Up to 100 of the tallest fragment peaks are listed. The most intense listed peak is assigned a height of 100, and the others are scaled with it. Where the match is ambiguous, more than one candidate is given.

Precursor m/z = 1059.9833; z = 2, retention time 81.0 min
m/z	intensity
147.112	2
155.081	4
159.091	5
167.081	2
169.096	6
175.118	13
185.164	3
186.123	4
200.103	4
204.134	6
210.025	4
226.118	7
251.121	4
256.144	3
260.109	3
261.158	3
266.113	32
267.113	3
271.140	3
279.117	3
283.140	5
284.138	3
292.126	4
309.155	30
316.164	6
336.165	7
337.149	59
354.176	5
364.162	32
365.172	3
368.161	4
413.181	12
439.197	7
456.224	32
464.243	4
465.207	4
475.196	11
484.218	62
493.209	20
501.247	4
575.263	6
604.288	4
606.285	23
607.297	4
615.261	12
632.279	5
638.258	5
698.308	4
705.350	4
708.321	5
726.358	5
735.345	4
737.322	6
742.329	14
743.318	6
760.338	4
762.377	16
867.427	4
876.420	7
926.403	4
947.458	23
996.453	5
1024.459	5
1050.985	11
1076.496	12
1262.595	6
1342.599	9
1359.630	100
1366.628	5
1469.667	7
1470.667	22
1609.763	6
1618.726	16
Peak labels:
147.112  y1
204.134  y2
364.162  y3
493.209  y4
606.285  y5
705.350  y6
762.377  y7
876.420  y8
947.458  y9
1076.496  y10
1262.595  y11
1359.630  y12
1618.726  y14
283.140  b3
354.176  b4
501.247  b5
632.279  b6
760.338  b7
186.123  y2-H2O
475.196  y4-H2O
1342.599  y12-NH3
1469.667  y13-H2O
1470.667  y13-NH3
735.345  y13-H2O(2+)
266.113  b3-NH3
336.165  b4-H2O
337.149  b4-NH3
484.218  b5-NH3
615.261  b6-NH3
742.329  b7-H2O
743.318  b7-NH3
1609.763  b15-NH3
604.288  a6
1050.985  precursor-H2O(2+)
155.081  int GP
169.096  int PA
226.118  int QP
251.121  int FM-CO
256.144  int PW-CO
271.140  int NGV
279.117  int FM
284.138  int PW
316.164  int PAF
413.181  int PWE
575.263  int PAFMQ
159.091  imm. W
Likeliest peptide: QGPAFMQPWEANGVIEC[Carbamidomethyl]GK [good]
Mods: carbamidomethylation on C17; Elemental formula: C93H139N25O28S2; Theoretical neutral mass: 2117.9663 Da; Observed mass: 2117.952 Da

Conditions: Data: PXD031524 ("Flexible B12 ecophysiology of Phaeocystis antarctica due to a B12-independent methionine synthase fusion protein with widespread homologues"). The sample material stems from Phaeocystis antarctica. Peptides were generated by digestion with trypsin. The mass spectrometer was Q Exactive.